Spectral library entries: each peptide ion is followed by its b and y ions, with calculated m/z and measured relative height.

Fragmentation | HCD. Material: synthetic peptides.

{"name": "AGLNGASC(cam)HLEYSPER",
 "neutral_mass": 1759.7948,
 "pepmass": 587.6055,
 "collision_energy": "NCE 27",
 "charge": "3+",
 "x": [129.066, 175.119, 242.150, 356.193, 401.214, 413.214, 488.246, 515.751, 595.767, 639.283, 651.310, 674.801, 703.312, 760.333, 780.352, 816.875, 845.386, 893.436, 1030.495, 1277.558],
 "rel_int": [3, 3, 9, 4, 7, 1, 7, 6, 7, 29, 11, 19, 79, 100, 11, 7, 11, 6, 3, 1],
 "assignment": ["b2", "y1", "b3", "b4", "y3", "b5", "y4", "y8++", "y9++", "y10++", "y5", "y11++", "y12++", "y13++", "y6", "y14++", "y15++", "y7", "y8", "y10"]}

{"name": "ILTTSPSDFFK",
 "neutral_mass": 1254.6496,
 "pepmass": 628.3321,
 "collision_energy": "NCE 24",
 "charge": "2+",
 "x": [147.113, 227.175, 294.181, 328.223, 370.684, 414.200, 429.271, 441.250, 515.248, 516.303, 571.790, 740.361, 827.393, 928.441, 1029.489, 1142.573],
 "rel_int": [2, 59, 2, 13, 1, 2, 1, 4, 6, 2, 3, 36, 27, 28, 100, 8],
 "assignment": ["y1", "b2", "y2", "b3", "y6++", "y7++", "b4", "y3", "y9++", "b5", "y10++", "y6", "y7", "y8", "y9", "y10"]}

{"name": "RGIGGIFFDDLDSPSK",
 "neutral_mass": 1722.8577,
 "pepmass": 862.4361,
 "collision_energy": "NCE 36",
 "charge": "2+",
 "x": [147.113, 234.145, 327.214, 331.198, 418.230, 441.257, 533.257, 554.341, 646.341, 701.409, 761.368, 848.478, 963.505, 1078.532, 1191.616, 1306.643, 1393.675],
 "rel_int": [36, 46, 3, 100, 61, 3, 4, 23, 13, 30, 9, 15, 46, 100, 12, 89, 19],
 "assignment": ["y1", "y2", "b3", "y3", "y4", "b5", "y5", "b6", "y6", "b7", "y7", "b8", "b9", "b10", "b11", "b12", "b13"]}

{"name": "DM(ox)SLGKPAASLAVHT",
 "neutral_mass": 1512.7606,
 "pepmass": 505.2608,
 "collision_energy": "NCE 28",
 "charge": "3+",
 "x": [120.066, 257.124, 263.070, 270.661, 314.177, 350.102, 356.193, 408.700, 427.230, 433.740, 444.218, 463.186, 487.734, 497.788, 520.207, 526.298, 540.314, 579.795, 582.840, 626.356, 627.346, 648.302, 698.383, 769.420, 816.392, 866.473, 887.429, 974.461, 1051.589],
 "rel_int": [3, 21, 44, 3, 5, 16, 7, 2, 22, 26, 3, 2, 2, 6, 2, 29, 10, 1, 22, 100, 28, 1, 11, 5, 2, 40, 1, 2, 2],
 "assignment": ["y1", "y2", "b2", "y5++", "y6++", "b3", "y3", "b8++", "y4", "y9++", "b9++", "b4", "b10++", "y10++", "b5", "y11++", "y5", "b12++", "y12++", "y13++", "y6", "b6", "y7", "y8", "b8", "y9", "b9", "b10", "y11"]}

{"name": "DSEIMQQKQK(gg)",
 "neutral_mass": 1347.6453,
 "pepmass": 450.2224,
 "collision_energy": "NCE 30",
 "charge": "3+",
 "x": [203.066, 261.156, 332.109, 387.217, 389.214, 445.193, 452.737, 509.279, 517.309, 645.368, 773.426, 904.467],
 "rel_int": [100, 64, 78, 37, 25, 27, 68, 30, 68, 78, 57, 65],
 "assignment": ["b2", "y1", "b3", "y5++", "y2", "b4", "y6++", "y7++", "y3", "y4", "y5", "y6"]}